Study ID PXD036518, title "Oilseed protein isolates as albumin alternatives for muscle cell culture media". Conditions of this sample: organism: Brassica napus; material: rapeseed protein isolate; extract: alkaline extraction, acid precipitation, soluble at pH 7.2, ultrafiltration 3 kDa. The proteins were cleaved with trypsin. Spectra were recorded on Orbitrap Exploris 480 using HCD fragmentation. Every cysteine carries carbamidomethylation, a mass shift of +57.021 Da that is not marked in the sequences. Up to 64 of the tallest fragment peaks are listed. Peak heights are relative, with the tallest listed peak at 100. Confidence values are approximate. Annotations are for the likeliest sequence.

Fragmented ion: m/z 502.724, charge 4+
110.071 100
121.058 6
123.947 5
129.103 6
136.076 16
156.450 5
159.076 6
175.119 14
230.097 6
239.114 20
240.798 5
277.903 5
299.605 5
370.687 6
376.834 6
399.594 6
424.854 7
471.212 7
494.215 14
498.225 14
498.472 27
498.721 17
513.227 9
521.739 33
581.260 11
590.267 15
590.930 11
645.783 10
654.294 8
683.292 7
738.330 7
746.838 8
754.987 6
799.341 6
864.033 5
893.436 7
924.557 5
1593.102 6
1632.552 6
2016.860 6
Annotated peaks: 175.119 is y1, 471.212 is y8(2+), 521.739 is y9(2+), 590.267 is y10(2+), 654.294 is y11(2+), 746.838 is y13(2+), 498.225 is y13(3+), 239.114 is b2, 513.227 is y9-17(2+), 581.260 is y10-18(2+), 645.783 is y11-17(2+), 738.330 is y13-17(2+), 683.292 is b7-18, 498.472 is precursor-17(4+), 159.076 is int. TG, 110.071 is H immonium, 136.076 is Y immonium, 498.721 is precursor-17(4+) M+1
Proposed sequence: HTGGYGQQHTGGEHDRDR
Certainty: high
Modified residues: none | Chemical formula: C80H118N32O30 | Bond coverage: 7 of 17 | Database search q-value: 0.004 | Protein's organism: Brassica napus | Precursor neutral mass: 2006.867 Da